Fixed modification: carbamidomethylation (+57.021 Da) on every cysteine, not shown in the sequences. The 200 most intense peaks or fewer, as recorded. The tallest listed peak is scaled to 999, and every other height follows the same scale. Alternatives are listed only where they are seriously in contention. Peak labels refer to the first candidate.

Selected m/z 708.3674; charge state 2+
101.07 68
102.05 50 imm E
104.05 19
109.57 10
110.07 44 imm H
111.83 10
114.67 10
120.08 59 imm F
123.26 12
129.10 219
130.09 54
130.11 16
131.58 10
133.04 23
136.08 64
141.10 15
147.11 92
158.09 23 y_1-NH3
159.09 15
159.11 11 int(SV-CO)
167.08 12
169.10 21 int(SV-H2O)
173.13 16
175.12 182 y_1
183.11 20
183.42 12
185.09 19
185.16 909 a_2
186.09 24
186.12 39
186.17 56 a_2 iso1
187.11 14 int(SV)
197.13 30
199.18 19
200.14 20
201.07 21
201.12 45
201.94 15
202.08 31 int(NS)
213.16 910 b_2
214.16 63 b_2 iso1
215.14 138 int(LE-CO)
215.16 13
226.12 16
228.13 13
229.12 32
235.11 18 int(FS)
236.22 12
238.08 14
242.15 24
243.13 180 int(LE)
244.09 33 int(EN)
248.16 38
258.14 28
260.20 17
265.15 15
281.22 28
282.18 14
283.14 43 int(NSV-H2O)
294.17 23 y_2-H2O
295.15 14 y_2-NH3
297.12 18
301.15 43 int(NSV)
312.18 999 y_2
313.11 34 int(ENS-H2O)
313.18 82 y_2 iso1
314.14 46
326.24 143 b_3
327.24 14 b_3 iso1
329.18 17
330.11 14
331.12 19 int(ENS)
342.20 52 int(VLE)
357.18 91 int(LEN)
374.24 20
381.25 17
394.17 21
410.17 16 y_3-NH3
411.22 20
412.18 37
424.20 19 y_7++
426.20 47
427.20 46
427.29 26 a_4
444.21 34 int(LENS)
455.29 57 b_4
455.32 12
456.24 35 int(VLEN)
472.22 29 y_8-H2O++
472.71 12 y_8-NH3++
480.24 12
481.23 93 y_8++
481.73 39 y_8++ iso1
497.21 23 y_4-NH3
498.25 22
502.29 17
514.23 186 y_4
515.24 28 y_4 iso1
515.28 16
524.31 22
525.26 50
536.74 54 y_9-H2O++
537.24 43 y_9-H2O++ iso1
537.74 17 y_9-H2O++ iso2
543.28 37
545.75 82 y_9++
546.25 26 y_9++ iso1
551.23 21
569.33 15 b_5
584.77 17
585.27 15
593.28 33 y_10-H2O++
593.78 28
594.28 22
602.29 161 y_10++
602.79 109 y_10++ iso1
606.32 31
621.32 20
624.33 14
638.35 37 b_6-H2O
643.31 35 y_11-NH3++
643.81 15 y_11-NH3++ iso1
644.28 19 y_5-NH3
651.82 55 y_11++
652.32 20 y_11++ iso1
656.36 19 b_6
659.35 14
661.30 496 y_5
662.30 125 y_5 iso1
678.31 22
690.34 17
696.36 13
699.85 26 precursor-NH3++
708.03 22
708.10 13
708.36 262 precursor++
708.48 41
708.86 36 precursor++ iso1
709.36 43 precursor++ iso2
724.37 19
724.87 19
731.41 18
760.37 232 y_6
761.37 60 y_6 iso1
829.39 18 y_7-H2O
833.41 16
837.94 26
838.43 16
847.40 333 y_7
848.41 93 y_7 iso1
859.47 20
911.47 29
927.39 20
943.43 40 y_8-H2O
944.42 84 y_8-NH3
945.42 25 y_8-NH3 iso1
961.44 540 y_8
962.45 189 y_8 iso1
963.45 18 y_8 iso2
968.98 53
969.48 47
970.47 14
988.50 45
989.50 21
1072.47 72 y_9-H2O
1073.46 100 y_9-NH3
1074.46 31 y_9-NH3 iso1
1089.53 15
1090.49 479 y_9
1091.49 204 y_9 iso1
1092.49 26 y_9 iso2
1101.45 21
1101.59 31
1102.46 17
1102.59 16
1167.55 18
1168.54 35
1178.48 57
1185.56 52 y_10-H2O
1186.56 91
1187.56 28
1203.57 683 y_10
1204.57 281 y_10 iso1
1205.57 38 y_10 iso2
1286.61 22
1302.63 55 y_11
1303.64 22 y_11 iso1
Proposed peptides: {"IVLENSVFSDHR": 0.99}
PTMs: none; Chemical formula: C62H98N18O20; Protein match: Clathrin heavy chain (LOC116303332, A0A6P8IR16); Residues: 1012-1023; Observed mass: 1414.720 Da; Order taken from the database: S9-D10

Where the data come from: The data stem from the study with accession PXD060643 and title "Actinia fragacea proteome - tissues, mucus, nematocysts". The sample is from Actinia fragacea. Conditions of this sample: material: nematocysts; extract: SDT buffer protein extract, trypsin digest. Digestion of the proteins employed trypsin. Measured on Q Exactive HF.